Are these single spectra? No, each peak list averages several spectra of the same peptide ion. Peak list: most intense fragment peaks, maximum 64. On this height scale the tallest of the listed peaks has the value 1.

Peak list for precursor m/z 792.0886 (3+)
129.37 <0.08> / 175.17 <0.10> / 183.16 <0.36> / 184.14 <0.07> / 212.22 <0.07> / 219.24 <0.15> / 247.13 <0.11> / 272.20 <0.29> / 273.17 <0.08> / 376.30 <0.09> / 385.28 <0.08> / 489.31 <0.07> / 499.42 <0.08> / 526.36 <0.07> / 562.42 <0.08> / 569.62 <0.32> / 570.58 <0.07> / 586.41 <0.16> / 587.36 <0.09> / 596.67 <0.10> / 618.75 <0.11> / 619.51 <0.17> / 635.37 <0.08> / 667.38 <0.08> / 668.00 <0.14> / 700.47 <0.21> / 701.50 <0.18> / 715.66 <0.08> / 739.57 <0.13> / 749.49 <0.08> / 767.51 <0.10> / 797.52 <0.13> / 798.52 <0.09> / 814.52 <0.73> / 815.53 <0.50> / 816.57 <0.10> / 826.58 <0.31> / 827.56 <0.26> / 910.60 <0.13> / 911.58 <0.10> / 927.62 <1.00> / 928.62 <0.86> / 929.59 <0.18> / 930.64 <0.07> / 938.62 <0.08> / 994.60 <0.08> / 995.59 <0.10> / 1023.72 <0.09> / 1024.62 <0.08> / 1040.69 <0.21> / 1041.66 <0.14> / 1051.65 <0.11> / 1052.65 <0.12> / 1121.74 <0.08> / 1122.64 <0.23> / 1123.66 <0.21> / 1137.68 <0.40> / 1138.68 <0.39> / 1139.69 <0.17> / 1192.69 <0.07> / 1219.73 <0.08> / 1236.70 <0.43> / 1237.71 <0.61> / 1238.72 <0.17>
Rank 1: VFELLHSPAGANPIIN[Deamidated]NSNLPR 40% or VFELLHSPAGANPIINN[Deamidated]SNLPR 40% or VFELLHSPAGAN[Deamidated]PIINNSNLPR 15% or VFELLHSPAGANPIINNSN[Deamidated]LPR 5%
Too few site-determining ions to place the modification firmly.
Fragment matches for the first candidate:
| m/z | ion |
|---|---|
| 175.17 | y1 |
| 272.20 | y2 |
| 385.28 | y3 |
| 499.42 | y4 |
| 586.41 | y5 |
| 700.47 | y6 |
| 815.53 | y7 |
| 1041.66 | y9 |
| 247.13 | b2 |
| 376.30 | b3 |
| 489.31 | b4 |
| 739.57 | b6 |
| 826.58 | b7 |
| 994.60 | b9 |
| 1051.65 | b10 |
| 526.36 | b10++ |
| 1122.64 | b11 |
| 1236.70 | b12 |
| 938.62 | b18++ |
| 995.59 | b19++ |
| 797.52 | y7-H2O |
| 910.60 | y8-H2O |
| 1121.74 | y10-NH3 |
| 1219.73 | b12-NH3 |
| 219.24 | a2 |
| 1023.72 | y9-H2O or a10 |
| 816.57 | y7 M+1 |

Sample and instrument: Species: Zea mays. The peptide ions were fragmented by HCD. Fragment tolerance: 0.5 m/z.